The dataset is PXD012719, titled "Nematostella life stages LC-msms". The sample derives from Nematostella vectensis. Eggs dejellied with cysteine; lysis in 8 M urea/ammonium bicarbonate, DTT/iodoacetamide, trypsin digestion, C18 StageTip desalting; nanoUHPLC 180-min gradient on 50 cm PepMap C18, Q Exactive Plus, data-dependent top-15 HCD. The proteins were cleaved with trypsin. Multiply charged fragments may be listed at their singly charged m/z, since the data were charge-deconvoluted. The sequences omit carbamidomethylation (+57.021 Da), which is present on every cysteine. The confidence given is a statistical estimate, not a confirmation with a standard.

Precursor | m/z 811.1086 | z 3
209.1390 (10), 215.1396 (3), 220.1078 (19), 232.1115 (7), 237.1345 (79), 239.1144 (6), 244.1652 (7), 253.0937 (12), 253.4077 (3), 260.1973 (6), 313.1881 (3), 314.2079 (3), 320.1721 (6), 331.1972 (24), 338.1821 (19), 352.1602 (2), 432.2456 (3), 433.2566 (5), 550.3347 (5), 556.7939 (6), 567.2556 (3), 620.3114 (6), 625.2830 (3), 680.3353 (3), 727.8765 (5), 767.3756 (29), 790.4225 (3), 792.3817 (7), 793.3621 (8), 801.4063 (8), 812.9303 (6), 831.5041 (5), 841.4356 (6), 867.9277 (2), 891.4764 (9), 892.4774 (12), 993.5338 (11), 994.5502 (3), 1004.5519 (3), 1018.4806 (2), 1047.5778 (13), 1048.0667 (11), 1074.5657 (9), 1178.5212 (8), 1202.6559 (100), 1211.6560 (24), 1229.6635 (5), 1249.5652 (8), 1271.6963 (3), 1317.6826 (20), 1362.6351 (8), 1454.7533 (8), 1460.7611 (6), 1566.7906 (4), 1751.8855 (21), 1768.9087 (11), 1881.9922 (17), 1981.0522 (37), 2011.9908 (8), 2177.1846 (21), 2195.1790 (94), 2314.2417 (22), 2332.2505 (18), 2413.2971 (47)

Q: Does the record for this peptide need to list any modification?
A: No, there is none to report.

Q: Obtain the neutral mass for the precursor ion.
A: 2430.304 Da, which is the difference m/z − 1.00728 multiplied by 3.

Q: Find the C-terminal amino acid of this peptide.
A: K (lysine).

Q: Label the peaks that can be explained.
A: y_6 = 790.4225 | y_7 = 891.4764 | y_8 = 1004.5519 | y_10 = 1202.6559 | y_11 = 1317.6826 | y_12 = 1454.7533 | y_12²⁺ = 727.8765 | y_14²⁺ = 841.4356 | y_15 = 1768.9087 | y_16 = 1881.9922 | y_17 = 1981.0522 | y_18²⁺ = 1047.5778 | y_19 = 2195.1790 | y_20 = 2332.2505 | b_2 = 237.1345 | b_3 = 338.1821 | b_5 = 550.3347 | b_11 = 1229.6635 | y_15-NH3 = 1751.8855 | y_19-H2O = 2177.1846 | y_20-H2O = 2314.2417 | b_3-H2O = 320.1721 | b_4-H2O = 433.2566 | b_8-H2O = 831.5041 | b_11-H2O = 1211.6560 | b_15-NH3²⁺ = 812.9303 | a_2 = 209.1390 | internal-TI = 215.1396 | internal-HT = 239.1144 | internal-HD = 253.0937 | internal-TIV = 314.2079

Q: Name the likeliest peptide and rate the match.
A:
* VHTIVISVQHDPTITMENLRK | very high

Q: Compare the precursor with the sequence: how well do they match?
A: Theoretical m/z = 811.1090, thus error = -0.6 ppm.